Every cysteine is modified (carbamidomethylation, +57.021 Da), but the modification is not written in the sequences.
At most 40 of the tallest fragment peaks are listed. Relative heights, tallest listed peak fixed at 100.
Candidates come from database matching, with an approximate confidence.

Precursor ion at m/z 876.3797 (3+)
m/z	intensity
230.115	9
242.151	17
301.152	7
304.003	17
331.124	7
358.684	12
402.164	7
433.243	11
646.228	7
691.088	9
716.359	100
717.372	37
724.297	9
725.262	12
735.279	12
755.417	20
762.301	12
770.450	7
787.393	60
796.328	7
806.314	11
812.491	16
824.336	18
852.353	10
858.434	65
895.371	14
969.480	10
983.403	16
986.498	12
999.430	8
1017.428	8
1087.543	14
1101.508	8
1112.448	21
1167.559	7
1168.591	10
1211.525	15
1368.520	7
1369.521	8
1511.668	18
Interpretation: ASGDACYVAGDDADTATQAAPADASGAK, 90%
Modifications: only the fixed ones; Precursor error: +3.2 ppm; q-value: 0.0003; Source protein: Protein 4.1 (EPB41L3, E1B7S3); Organism: Bos taurus
Fragment matches:
* 230.115 = int TQ
* 301.152 = y7-H2O 2+
* 331.124 = b4
* 358.684 = y8 2+
* 402.164 = b5
* 433.243 = y5
* 716.359 = y8
* 725.262 = b7
* 787.393 = y9
* 806.314 = b8-H2O
* 824.336 = b8
* 858.434 = y10
* 895.371 = b9
* 969.480 = y11-NH3
* 986.498 = y11
* 1087.543 = y12
* 1368.520 = b14
* 1369.521 = b14 M+1

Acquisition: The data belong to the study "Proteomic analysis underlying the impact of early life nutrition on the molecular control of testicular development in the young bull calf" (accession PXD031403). Origin (species): Bos taurus. Conditions of this sample: material: testes parenchyma. Digested with trypsin. Spectra were recorded on Q Exactive using HCD fragmentation.